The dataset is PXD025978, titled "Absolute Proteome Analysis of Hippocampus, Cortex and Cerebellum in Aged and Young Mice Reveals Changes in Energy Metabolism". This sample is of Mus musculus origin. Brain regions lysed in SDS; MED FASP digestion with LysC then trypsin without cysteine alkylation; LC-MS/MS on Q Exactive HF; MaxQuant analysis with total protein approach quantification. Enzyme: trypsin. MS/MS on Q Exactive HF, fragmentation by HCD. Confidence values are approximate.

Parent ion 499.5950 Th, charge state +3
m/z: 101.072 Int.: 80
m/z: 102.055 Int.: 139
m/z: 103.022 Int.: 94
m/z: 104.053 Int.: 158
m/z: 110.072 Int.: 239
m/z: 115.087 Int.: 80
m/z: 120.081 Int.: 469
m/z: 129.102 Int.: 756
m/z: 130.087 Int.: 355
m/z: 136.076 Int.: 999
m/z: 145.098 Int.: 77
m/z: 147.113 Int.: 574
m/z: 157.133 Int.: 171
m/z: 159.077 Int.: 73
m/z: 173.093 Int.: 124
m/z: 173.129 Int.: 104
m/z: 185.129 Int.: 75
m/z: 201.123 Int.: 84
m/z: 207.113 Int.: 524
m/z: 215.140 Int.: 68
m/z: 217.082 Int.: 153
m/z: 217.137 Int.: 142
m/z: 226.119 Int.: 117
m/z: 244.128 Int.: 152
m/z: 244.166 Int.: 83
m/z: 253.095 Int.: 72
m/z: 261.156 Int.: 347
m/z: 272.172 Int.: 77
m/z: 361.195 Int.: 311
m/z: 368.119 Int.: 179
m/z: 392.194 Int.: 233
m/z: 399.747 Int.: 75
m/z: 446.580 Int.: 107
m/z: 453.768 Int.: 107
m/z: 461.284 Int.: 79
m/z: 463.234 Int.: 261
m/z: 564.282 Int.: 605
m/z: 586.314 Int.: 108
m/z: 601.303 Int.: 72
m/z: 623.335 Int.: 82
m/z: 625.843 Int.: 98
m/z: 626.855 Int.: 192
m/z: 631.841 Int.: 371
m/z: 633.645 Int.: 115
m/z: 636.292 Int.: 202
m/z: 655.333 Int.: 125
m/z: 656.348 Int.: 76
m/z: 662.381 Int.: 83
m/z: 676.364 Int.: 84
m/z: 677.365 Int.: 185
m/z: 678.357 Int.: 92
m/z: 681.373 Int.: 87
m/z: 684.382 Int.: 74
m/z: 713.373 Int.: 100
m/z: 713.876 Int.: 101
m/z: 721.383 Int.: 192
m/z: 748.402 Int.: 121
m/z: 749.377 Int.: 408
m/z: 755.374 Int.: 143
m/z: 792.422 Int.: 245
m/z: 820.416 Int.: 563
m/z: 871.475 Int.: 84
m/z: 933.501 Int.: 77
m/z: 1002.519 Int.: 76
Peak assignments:
immonium M 104.053
y_1-H2O 129.102
y_1-NH3 130.087
immonium Y 136.076
int TA-CO 145.098
y_1 147.113
int LA-CO 157.133
int TA 173.093
int LA 185.129
a_2 207.113
int LT 215.140
y_2-NH3 244.128
y_2 261.156
y_3 392.194
y_4 463.234
y_5 564.282
y_12^2 631.841
b_6 636.292
y_6 677.365
y_13^2 713.373
y_13^2 iso1 713.876
a_7 721.383
y_7 748.402
b_7 749.377
a_8 792.422
b_8 820.416
b_9 933.501
Candidates, best first: {"AYGRMGLALTAMNK": "firm"}
Modified residues: none | Elemental formula: C64H109N19O18S2 | Explained intensity: 64% | Backbone bonds with an ion: 10 of 13 | Source protein: Small glutamine-rich tetratricopeptide repeat-containing protein beta (Sgtb, Q8VD33) | Protein's organism: Mus musculus | Order not shown by the fragments: G3-G6